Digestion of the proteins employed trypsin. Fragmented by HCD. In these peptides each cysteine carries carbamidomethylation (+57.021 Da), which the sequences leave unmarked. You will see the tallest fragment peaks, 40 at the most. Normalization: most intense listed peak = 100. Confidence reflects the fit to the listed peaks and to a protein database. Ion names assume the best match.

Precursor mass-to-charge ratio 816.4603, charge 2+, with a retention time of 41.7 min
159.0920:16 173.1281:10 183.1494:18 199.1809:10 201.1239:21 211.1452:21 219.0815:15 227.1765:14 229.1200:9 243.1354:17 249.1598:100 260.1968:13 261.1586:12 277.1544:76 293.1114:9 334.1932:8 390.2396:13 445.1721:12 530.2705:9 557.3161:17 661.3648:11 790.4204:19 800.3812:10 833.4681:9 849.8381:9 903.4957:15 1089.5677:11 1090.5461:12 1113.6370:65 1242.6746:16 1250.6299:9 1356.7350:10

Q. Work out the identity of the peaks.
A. 260.1968 y2 +LK | 661.3648 y5 +NTW | 790.4204 y6 +E | 903.4957 y7 +I | 1113.6370 y9 +PI | 557.3161 y9 2+ | 1242.6746 y10 +E | 277.1544 b2 +YI | 390.2396 b3 +I | 249.1598 a2 | 183.1494 internal PI-CO | 199.1809 internal II-CO | 211.1452 internal PI | 227.1765 internal II | 243.1354 internal IE | 159.0920 imm. W

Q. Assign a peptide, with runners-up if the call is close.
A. YIIEPIIENTWLK
Probability correct: 0.99

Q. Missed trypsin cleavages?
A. Missed sites: 0.

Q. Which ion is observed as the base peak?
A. The signal at m/z 249.1598 corresponds to a2, namely the first 2 residues (YI), charge 1+, minus CO.